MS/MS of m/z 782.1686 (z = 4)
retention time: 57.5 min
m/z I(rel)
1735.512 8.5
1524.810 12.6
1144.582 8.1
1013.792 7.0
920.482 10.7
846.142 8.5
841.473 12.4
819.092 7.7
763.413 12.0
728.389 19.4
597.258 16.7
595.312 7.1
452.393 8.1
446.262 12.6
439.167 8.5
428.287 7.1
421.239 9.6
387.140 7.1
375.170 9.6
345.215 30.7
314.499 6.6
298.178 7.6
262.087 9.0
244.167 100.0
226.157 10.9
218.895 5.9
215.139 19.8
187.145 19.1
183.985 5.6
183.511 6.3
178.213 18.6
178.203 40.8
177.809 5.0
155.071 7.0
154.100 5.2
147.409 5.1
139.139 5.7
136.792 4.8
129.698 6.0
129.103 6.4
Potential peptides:
* ITTDPTVLATTLNM[+15.9949]LPGLIHSPLIC[+47.9847]TTPK, 40%
Measured neutral mass: 3124.645 Da
Labelled peaks: 244.17 y2, 345.22 y3, 215.14 b2, 728.39 b7, 187.15 a2, 597.26 y5, 1524.81 y14, 446.26 y4, 841.47 b8, 226.16 y2-H2O, 920.48 y8, 375.17 internal LNM[+15.9949], 262.09 internal NM[+15.9949], 1144.58 y10, 298.18 b3-H2O, 129.10 y1-H2O

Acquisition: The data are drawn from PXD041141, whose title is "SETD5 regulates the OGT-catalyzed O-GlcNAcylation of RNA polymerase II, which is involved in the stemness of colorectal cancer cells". The sample is from Homo sapiens. Sample conditions: material: cells; genotype: overexpression of Flag-tagged SETD5 and OGT; treatment: Thiamet-G (OGA inhibitor); extract: anti-FLAG immunoprecipitation, SETD5 gel band in-gel tryptic digest. For digestion, trypsin was used. The fragmentation method was HCD, and the measurements were made on Orbitrap Fusion Lumos.